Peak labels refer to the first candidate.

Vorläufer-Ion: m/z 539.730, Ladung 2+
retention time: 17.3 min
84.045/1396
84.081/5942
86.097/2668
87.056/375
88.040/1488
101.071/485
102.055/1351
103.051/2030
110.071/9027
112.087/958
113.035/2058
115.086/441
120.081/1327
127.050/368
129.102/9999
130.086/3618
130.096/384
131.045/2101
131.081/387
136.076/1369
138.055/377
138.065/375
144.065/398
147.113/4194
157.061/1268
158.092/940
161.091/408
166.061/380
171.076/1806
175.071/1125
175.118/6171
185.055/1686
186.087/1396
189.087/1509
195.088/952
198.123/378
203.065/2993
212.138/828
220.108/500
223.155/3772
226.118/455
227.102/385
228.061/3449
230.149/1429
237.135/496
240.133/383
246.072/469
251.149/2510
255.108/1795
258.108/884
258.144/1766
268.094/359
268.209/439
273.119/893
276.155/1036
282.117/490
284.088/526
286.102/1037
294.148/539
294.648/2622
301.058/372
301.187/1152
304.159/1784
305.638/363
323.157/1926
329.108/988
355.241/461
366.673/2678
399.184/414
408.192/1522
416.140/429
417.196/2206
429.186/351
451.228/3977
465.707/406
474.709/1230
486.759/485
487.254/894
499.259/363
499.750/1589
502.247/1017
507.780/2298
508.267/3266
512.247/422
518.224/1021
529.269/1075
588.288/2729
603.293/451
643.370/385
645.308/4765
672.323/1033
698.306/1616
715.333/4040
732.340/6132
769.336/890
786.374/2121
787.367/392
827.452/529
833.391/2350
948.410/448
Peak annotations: {"y1": 175.118, "y2": 304.159, "y3": 451.228, "y4": 588.288, "y4^2": 294.648, "y5": 645.308, "y5^2": 323.157, "y6": 732.340, "y6^2": 366.673, "y7": 833.391, "y7^2": 417.196, "y8": 948.410, "y8^2": 474.709, "b1": 131.045, "b2": 246.072, "y1-NH3": 158.092, "y7-H2O^2": 408.192, "y8-H2O^2": 465.707, "b2-H2O": 228.061, "b3-H2O": 329.108, "b4-H2O": 416.140, "a1": 103.051, "int SGH": 282.117, "int SGHF": 429.186, "E-H2O immonium": 84.045, "D immonium": 88.040, "E immonium": 102.055, "H immonium": 110.071, "R-NH3 immonium": 112.087, "F immonium": 120.081}
Candidate peptides: {"[Carbamyl]-SDTSGHFER": 0.99}
Monoisotopic mass: 1077.4476 Da | Species: Homo sapiens | Order not fixed by the main ion series: none

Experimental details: The sample derives from Homo sapiens. Recorded for this sample: material: lung tissue; clinical group: adjacent non-tumor lung; method: label-free LC-MS/MS, Q Exactive, basic reversed-phase fractionation; fraction: bRPLC fraction 11. Cleavage enzyme: trypsin. Fragmentation technique: HCD.